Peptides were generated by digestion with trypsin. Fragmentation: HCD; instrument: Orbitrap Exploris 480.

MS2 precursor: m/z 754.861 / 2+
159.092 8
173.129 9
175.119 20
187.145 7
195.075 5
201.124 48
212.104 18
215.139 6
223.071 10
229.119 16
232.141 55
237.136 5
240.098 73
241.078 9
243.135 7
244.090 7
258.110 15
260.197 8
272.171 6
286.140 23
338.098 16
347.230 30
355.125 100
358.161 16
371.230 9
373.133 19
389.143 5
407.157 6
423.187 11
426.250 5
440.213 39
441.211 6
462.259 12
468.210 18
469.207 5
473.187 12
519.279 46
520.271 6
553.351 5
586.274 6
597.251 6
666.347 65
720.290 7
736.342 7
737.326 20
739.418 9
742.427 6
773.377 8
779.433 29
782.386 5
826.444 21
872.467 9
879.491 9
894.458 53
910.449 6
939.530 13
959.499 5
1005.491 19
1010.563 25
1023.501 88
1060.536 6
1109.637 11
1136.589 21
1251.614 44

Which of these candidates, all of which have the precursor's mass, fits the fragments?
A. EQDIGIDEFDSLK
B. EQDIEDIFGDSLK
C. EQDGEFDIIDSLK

B, which is EQDIEDIFGDSLK.

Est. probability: 0.99
Interpreted peaks: 355.125 (b3-H2O) | 1023.501 (y9) | 240.098 (b2-H2O) | 666.347 (y6) | 894.458 (y8) | 201.124 (internal SL) | 519.279 (y5) | 1251.614 (y11) | 347.230 (y3) | 779.433 (y7) | 1136.589 (y10) | 1005.491 (y9-H2O) | 373.133 (b3) | 468.210 (b4-H2O) | 229.119 (internal DI) | 358.161 (internal DIE) | 258.110 (b2) | 473.187 (internal DIED) | 462.259 (y4) | 173.129 (internal SL-CO) | 260.197 (y2) | 243.135 (internal IE) | 407.157 (internal FGDS) | 597.251 (b5-H2O) | 215.139 (internal IE-CO)